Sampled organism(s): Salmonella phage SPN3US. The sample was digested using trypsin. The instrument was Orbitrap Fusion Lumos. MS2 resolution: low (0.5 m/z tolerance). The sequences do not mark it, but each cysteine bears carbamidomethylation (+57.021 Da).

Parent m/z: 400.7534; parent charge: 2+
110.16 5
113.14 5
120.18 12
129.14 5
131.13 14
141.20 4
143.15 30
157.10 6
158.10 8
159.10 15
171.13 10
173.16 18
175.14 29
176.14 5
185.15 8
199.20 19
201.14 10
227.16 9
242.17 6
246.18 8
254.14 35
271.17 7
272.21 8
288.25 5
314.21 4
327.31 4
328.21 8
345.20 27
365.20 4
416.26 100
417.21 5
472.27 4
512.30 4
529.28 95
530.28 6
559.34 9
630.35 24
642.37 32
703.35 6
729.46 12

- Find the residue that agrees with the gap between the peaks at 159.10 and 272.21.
  The two peaks differ by 113.11; this matches leucine or isoleucine (L/I), residue mass 113.08.

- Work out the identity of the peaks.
  175.14: y1 +R, 288.25: y2 +I, 345.20: y3 +G, 416.26: y4 +A, 529.28: y5 +L, 642.37: y6 +L, 729.46: y7 +S, 365.20: y7^2, 159.10: b2 +AS, 272.21: b3 +L, 157.10: y1-H2O, 158.10: y1-NH3, 271.17: y2-NH3, 327.31: y3-H2O, 328.21: y3-NH3, 512.30: y5-NH3, 141.20: b2-H2O, 254.14: b3-H2O, 131.13: a2, 417.21: y4 iso1, 530.28: y5 iso1

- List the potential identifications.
  ASLLAGIR [0.99]